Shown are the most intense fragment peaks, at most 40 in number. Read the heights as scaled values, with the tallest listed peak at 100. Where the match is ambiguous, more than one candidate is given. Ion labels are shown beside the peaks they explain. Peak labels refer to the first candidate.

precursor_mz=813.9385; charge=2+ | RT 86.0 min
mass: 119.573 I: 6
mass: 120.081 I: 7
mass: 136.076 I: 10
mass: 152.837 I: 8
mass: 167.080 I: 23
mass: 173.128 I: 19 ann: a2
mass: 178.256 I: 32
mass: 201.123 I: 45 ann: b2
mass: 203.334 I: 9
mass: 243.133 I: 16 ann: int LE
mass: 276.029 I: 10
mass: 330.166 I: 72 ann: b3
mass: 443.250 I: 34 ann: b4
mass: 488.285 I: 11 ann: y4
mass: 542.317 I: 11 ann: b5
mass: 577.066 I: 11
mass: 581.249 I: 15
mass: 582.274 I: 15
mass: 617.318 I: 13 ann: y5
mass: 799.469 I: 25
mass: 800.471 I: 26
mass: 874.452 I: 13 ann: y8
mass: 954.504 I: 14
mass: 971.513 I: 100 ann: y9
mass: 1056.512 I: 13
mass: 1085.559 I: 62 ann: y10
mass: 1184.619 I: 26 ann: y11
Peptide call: SLELVNPGTVENLNK, almost certain
Modified residues: none; Molecular formula: C70H119N19O25; Theoretical neutral mass: 1625.8625 Da; Precursor mass error: -0.0 ppm; Share of listed intensity explained: 65%; Precursor neutral mass: 1625.862 Da; Termini: one end was not made by the enzyme

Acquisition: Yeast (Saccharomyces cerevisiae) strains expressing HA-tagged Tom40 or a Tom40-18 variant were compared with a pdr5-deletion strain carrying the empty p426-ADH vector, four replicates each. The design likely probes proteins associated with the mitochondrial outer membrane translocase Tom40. Sample details: organism: Saccharomyces cerevisiae. The sample was digested using trypsin. The fragments were produced by HCD.